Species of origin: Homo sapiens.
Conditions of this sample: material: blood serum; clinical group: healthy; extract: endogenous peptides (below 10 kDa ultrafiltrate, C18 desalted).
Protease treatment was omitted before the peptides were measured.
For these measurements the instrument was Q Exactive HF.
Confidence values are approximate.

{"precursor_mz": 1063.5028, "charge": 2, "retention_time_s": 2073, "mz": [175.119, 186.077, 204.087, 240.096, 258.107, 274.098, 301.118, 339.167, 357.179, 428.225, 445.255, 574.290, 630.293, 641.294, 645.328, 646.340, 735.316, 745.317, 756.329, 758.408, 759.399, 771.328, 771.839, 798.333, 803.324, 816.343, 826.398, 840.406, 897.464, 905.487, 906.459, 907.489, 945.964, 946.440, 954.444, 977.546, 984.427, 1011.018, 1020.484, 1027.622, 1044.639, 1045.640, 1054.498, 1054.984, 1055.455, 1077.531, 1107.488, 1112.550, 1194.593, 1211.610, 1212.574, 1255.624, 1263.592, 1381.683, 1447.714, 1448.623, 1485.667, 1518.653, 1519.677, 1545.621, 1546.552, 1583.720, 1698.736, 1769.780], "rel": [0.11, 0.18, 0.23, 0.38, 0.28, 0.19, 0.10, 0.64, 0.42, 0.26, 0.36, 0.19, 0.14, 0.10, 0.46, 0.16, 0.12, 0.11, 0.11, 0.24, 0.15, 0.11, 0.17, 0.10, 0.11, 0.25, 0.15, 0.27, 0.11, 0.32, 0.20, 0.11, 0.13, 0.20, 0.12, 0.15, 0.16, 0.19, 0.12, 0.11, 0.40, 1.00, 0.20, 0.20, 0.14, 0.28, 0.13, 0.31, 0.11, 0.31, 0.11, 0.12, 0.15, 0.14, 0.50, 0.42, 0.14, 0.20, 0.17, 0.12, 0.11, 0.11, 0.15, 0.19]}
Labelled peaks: 240.096 -> b3-H2O, 258.107 -> b3, 339.167 -> b4-H2O, 357.179 -> b4, 641.294 -> y6, 756.329 -> y7, 798.333 -> b9-H2O, 816.343 -> b9, 840.406 -> b17++, 984.427 -> y9, 1054.498 -> precursor-H2O++, 1054.984 -> precursor-NH3++, 1112.550 -> y10, 1194.593 -> y11-NH3, 1211.610 -> y11, 1381.683 -> y13
Ranking:
  [+42.0106]-AGSVADSDAVVKLDDGHLNNS (99%)
Elemental formula: C87H140N26O36
Calculated monoisotopic mass: 2124.9924 Da
Precursor error: -0.6 ppm
Bond coverage: 10 of 20
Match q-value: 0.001
Precursor neutral mass: 2124.991 Da
Residues the ladder does not order: A1-S3, A5-D8, L13-D14, G16-H17, L18-S21